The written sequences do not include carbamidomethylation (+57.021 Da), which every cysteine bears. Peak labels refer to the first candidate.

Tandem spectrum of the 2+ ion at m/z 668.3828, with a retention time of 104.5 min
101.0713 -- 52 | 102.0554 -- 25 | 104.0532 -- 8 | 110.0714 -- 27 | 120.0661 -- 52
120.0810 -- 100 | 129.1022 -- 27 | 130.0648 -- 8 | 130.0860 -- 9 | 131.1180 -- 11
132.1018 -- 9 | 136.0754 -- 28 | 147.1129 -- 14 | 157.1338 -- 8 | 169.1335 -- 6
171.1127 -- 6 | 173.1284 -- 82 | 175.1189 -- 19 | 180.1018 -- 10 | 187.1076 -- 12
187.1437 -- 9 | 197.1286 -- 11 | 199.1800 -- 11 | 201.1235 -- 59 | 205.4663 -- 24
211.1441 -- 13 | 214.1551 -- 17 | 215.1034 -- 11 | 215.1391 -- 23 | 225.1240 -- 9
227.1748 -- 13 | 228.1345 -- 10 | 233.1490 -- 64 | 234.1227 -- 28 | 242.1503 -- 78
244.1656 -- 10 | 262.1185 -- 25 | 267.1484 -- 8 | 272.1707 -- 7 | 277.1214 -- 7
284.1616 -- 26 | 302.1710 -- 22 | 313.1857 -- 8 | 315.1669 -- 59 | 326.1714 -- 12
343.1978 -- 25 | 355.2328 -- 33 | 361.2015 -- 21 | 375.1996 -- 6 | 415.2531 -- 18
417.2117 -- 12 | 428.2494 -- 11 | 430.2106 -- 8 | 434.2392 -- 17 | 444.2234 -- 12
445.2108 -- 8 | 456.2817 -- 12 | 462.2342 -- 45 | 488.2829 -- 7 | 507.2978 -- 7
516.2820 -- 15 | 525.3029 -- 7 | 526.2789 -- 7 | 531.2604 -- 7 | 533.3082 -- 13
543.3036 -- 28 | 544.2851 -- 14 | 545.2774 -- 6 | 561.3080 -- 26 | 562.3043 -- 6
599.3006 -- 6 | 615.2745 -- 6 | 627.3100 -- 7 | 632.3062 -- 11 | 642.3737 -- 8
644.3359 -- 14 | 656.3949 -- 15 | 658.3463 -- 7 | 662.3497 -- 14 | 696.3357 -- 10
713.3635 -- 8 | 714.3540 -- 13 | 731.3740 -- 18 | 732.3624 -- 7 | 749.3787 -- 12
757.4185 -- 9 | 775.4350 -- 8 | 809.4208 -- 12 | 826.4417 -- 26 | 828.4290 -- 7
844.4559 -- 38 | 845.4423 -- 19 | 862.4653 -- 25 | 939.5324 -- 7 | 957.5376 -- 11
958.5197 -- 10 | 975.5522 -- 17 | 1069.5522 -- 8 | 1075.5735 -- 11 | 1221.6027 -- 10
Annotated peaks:
* 120.0661 = y1
* 233.1490 = y2
* 201.1235 = b2
* 315.1669 = b3
* 462.2342 = b4
* 561.3080 = b5
* 749.3787 = b7
* 862.4653 = b8
* 975.5522 = b9
* 102.0554 = y1-H2O
* 215.1391 = y2-H2O
* 343.1978 = y3-H2O
* 456.2817 = y4-H2O
* 444.2234 = b4-H2O
* 445.2108 = b4-NH3
* 544.2851 = b5-NH3
* 731.3740 = b7-H2O
* 732.3624 = b7-NH3
* 844.4559 = b8-H2O
* 845.4423 = b8-NH3
* 957.5376 = b9-H2O
* 958.5197 = b9-NH3
* 173.1284 = a2
* 434.2392 = a4
* 533.3082 = a5
* 187.1076 = int. VS
* 199.1800 = int. LL-CO
* 214.1551 = int. LQ-CO
* 227.1748 = int. LL
* 228.1345 = int. LN
* 234.1227 = int. NF-CO
* 242.1503 = int. LQ
* 262.1185 = int. NF
* 284.1616 = int. STL-H2O
* 302.1710 = int. STL
* 355.2328 = int. LLQ
* 375.1996 = int. LNF
* 415.2531 = int. STLL
* 101.0713 = imm Q
* 120.0810 = imm F
Proposed sequence: SLNFVSTLLQIT, 98%
Monoisotopic mass: 1334.7446 Da; Bond coverage: 9 of 11; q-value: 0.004; Protein match: Importin-7 (IPO7, O95373); Location: 32-43; Species: Homo sapiens; Neutral mass: 1334.751 Da; Termini: one end was not made by the enzyme

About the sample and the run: Derived from Homo sapiens. Recorded for this sample: material: cells; extract: anti-Flag immunoprecipitation. Protease for the digest: trypsin. Measured on Q Exactive HF (HCD).